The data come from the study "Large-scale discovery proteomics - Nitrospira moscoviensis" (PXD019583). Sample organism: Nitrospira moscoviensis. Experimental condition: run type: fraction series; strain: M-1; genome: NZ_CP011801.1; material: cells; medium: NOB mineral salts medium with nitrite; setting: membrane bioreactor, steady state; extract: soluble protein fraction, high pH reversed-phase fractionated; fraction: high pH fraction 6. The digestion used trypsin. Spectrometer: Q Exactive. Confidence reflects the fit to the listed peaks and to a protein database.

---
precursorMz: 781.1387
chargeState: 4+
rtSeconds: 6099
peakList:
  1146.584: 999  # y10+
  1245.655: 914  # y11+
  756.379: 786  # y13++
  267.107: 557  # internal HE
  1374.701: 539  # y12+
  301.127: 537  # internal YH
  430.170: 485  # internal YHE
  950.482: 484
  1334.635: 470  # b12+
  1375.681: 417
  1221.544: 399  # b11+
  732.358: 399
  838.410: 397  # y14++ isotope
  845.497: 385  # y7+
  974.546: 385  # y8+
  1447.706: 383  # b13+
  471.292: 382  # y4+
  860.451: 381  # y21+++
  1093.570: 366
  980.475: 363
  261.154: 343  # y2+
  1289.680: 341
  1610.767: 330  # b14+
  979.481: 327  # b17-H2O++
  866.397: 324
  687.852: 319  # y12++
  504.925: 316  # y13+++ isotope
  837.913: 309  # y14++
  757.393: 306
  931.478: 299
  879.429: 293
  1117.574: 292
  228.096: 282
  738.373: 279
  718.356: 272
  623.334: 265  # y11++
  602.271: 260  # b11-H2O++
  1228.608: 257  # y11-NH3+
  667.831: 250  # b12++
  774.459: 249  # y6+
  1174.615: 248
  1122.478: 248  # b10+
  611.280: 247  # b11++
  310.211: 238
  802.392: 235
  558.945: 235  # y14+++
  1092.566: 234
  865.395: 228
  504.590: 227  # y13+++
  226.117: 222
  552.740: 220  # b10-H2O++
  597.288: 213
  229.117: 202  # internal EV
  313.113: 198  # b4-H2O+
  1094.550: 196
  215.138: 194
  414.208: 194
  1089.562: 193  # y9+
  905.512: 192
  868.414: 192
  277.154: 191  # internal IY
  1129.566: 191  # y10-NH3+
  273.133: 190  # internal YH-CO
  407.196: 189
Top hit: N(deam)GTGPDFREFVLIYHEVGDEAFRPLNK (90%)
Modified residues: deamidation on N1
Molecular formula: C142H209N37O43
Mass error: -1.5 ppm
Bond coverage: 15 of 26
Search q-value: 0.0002
Taxon: Nitrospira moscoviensis
Residues whose order the peaks leave open: N1-D6, F7-F10, F22-R23, P24-L25, N26-K27